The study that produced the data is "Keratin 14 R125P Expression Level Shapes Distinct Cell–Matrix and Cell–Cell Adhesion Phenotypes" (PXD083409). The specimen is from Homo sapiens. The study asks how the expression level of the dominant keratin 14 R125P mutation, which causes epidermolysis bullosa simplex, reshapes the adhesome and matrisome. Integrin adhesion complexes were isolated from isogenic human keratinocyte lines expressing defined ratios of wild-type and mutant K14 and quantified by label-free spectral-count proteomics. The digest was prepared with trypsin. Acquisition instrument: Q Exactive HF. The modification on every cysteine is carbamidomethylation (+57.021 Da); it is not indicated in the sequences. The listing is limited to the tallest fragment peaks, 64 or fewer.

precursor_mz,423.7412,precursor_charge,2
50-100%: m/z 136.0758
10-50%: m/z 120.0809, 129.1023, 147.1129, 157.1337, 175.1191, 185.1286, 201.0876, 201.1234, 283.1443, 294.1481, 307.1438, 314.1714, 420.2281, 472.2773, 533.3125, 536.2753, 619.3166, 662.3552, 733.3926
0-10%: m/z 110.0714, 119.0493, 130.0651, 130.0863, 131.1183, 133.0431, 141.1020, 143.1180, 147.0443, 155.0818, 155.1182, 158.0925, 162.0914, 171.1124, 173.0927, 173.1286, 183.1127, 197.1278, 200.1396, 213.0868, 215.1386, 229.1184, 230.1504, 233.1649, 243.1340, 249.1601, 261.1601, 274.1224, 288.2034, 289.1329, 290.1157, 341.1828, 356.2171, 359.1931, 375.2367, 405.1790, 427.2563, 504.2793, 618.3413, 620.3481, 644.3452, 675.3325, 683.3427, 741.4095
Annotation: y1 +K (147.1129) | y2 +C (307.1438) | y3 +L (420.2281) | y4 +L (533.3125) | y5 +E (662.3552) | y6 +A (733.3926) | b2 +IA (185.1286) | b3 +E (314.1714) | b4 +L (427.2563) | y1-H2O (129.1023) | y1-NH3 (130.0863) | y2-H2O (289.1329) | y2-NH3 (290.1157) | y5-H2O (644.3452) | a2 (157.1337) | ELL internal (356.2171) | C(cam) immonium (133.0431)
Matches:
1. IAELLCK: 99%
Molecular formula: C37H67N9O11S
Monoisotopic mass: 845.4681 Da
Precursor error: -0.3 ppm
Backbone bonds with an ion: 6 of 6
Measured neutral mass: 845.468 Da